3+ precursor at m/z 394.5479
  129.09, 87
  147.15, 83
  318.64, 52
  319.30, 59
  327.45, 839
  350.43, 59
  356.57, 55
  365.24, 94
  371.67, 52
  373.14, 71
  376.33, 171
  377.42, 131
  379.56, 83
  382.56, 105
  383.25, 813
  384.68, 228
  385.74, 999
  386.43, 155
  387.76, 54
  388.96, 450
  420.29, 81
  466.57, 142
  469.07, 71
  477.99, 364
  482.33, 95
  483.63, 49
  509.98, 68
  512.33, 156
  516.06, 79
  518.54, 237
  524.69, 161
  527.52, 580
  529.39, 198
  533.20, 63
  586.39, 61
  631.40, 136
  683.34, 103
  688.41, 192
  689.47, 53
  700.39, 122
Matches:
1) KVDADGNVVHK, 99%
Formula: C50H84N16O17
Calculated mass: 1180.6200 Da
Matched intensity: 58%
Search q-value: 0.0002
Residues whose order the peaks leave open: V9-H10
Interpreted peaks:
  129.09, 87 = y_1-H2O
  147.15, 83 = y_1
  318.64, 52 = unknown
  319.30, 59 = unknown
  327.45, 839 = y_6 2+
  350.43, 59 = unknown
  356.57, 55 = unknown
  365.24, 94 = y_3-H2O
  371.67, 52 = unknown
  373.14, 71 = unknown
  376.33, 171 = unknown
  377.42, 131 = unknown
  379.56, 83 = unknown
  382.56, 105 = unknown
  383.25, 813 = y_3
  384.68, 228 = y_7 2+
  385.74, 999 = unknown
  386.43, 155 = unknown
  387.76, 54 = unknown
  388.96, 450 = precursor-H2O 3+
  420.29, 81 = y_8 2+
  466.57, 142 = unknown
  469.07, 71 = unknown
  477.99, 364 = y_9 2+
  482.33, 95 = y_4
  483.63, 49 = unknown
  509.98, 68 = unknown
  512.33, 156 = unknown
  516.06, 79 = unknown
  518.54, 237 = b_10 2+ or y_10-H2O 2+
  524.69, 161 = unknown
  527.52, 580 = y_10 2+
  529.39, 198 = b_5
  533.20, 63 = unknown
  586.39, 61 = b_6
  631.40, 136 = unknown
  683.34, 103 = b_7-NH3
  688.41, 192 = unknown
  689.47, 53 = unknown
  700.39, 122 = b_7

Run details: Organisms in this study: Bathymodiolus thermophilus and Bathymodiolus azoricus. The protease used was trypsin. Low-resolution MS/MS; allow 0.5 m/z on fragment masses.